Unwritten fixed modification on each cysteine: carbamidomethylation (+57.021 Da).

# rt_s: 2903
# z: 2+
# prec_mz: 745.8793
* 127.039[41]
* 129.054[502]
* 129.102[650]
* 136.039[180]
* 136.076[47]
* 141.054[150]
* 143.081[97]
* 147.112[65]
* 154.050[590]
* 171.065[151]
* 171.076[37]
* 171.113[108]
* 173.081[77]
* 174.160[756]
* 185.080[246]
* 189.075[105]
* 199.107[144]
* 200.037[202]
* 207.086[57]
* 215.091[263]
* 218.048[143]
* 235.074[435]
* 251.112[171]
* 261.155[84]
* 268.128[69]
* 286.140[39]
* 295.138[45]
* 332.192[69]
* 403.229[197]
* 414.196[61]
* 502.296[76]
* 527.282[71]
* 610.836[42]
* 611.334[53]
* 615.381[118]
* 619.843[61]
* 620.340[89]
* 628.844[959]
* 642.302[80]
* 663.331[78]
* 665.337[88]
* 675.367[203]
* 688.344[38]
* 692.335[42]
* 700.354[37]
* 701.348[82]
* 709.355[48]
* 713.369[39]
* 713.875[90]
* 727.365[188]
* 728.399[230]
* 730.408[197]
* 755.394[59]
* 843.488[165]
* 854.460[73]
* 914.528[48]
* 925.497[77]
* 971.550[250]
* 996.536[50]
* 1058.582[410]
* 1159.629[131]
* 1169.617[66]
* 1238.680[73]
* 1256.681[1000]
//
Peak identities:
147.112	y1 +K
261.155	y2 +N
332.192	y3 +A
403.229	y4 +A
502.296	y5 +V
615.381	y6 +L
730.408	y7 +D
843.488	y8 +I
914.528	y9 +A
971.550	y10 +G
1058.582	y11 +S
1159.629	y12 +T
1256.681	y13 +P
628.844	y13++
235.074	b2 +SM[Oxidation]
129.102	y1-H2O
1238.680	y13-H2O
619.843	y13-H2O++
171.076	b2-CH4SO
268.128	b3-CH4SO
713.875	p-CH4SO++
143.081	int AA
171.113	int VA
199.107	int PT
286.140	int PTS
414.196	int PTSGA
527.282	int PTSGAI
620.340	y13-H2O++ isotope
Match: SM[Oxidation]PTSGAIDLVAANK
Assignment confidence: near certain, 99%
Monoisotopic mass: 1489.7446 Da
Precursor error: -0.4 ppm
Bond coverage: 13 of 14
Protein: phosphoglucomutase (alpha-D-glucose-1,6-bisphosphate-dependent) (PGM2, A0A1D8PSA9)
Location: 330-344
Protein's organism: Candida albicans

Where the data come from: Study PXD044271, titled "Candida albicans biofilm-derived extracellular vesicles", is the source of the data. Sample: Candida albicans. Conditions of this sample: strain: SC5314; material: biofilm-derived extracellular vesicles; medium: RPMI 1640 with HEPES; time: 48 h biofilm growth. Proteins were proteolysed with trypsin. Instrument: Q Exactive HF.